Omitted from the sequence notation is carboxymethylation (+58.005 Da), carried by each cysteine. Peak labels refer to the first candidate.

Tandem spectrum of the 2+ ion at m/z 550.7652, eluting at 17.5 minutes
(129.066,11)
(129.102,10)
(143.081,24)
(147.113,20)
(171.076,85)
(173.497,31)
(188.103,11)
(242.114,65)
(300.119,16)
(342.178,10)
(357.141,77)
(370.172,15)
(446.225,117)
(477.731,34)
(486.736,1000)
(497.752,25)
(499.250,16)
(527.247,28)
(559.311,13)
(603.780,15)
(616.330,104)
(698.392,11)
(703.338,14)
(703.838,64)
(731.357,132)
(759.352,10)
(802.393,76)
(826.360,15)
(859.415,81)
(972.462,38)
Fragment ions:
- y1 +K, 147.11
- y10, 972.46
- y10(2+), 486.74
- b8, 826.36
- y1-H2O, 129.10
- y10-H2O(2+), 477.73
- int(AG), 129.07
Candidate: QPHPGGDHAGK
Certainty: 90%
Chemical formula: C46H69N17O15
Explained intensity: 52%
Bonds covered: 3 of 10
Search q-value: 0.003
Protein match: Dihydropteridine reductase (A0A8D1LGS3)
Location: 187-197
Taxon: Sus scrofa

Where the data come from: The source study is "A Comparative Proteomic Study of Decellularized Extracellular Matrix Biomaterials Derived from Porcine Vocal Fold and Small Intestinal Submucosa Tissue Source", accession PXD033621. The material is from Sus scrofa. The sample: material: vocal fold; treatment: native (not decellularized). Peptides were generated by digestion with trypsin. For these measurements the instrument was Orbitrap Fusion.